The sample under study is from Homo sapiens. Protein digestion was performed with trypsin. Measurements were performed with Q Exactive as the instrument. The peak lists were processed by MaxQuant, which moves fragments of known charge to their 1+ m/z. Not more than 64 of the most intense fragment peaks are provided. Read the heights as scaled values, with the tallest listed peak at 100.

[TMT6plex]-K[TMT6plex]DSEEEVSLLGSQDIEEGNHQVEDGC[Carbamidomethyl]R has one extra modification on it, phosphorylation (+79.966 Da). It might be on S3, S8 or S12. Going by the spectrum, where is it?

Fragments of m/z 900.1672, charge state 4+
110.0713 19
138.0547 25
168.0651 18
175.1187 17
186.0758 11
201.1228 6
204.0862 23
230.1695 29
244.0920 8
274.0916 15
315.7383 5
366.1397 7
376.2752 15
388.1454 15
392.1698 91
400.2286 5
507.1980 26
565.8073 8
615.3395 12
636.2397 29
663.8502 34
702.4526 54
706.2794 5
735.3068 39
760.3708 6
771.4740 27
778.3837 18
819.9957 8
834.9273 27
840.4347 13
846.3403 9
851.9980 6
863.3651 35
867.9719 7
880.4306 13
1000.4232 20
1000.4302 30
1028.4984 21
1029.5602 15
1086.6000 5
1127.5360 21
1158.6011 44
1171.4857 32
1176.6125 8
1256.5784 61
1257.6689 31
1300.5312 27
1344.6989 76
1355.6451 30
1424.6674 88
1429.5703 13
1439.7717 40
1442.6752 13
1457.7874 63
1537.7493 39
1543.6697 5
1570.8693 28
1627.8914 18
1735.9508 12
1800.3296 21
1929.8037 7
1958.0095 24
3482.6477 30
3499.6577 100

For b5 at 1127.5360, b6 at 1256.5784 and b7 at 1355.6451, S3 gives a match and placement on S8 gives none. The fragment evidence, b10++ at 834.9273, b6 at 1256.5784 and b7 at 1355.6451, agrees with S3 but not with S12. It is on S3, making the peptide [TMT6plex]-K[TMT6plex]DS[Phospho]EEEVSLLGSQDIEEGNHQVEDGC[Carbamidomethyl]R.

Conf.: confident, 99%
Fragment ions:
| m/z | ion |
|---|---|
| 110.0713 | imm. H |
| 175.1187 | y1 |
| 201.1228 | SL internal |
| 230.1695 | tag ion |
| 244.0920 | QD internal |
| 388.1454 | GSQD internal |
| 392.1698 | y3 |
| 507.1980 | y4 |
| 636.2397 | y5 |
| 702.4526 | b2 |
| 706.2794 | y12-H2O++ |
| 735.3068 | y6 |
| 771.4740 | b3-H3PO4 |
| 778.3837 | b9++ |
| 834.9273 | b10++ |
| 846.3403 | y7-NH3 |
| 863.3651 | y7 |
| 1000.4232 | y8 |
| 1028.4984 | b14++ |
| 1029.5602 | b5-H3PO4 |
| 1127.5360 | b5 |
| 1158.6011 | b6-H3PO4 |
| 1171.4857 | y10 |
| 1256.5784 | b6 |
| 1257.6689 | b7-H3PO4 |
| 1300.5312 | y11 |
| 1344.6989 | b8-H3PO4 |
| 1355.6451 | b7 |
| 1424.6674 | b8-H2O |
| 1429.5703 | y12 |
| 1442.6752 | b8 |
| 1457.7874 | b9-H3PO4 |
| 1537.7493 | b9-H2O |
| 1570.8693 | b10-H3PO4 |
| 1627.8914 | b11-H3PO4 |
| 1929.8037 | y17 |
| 1958.0095 | b14-H3PO4 |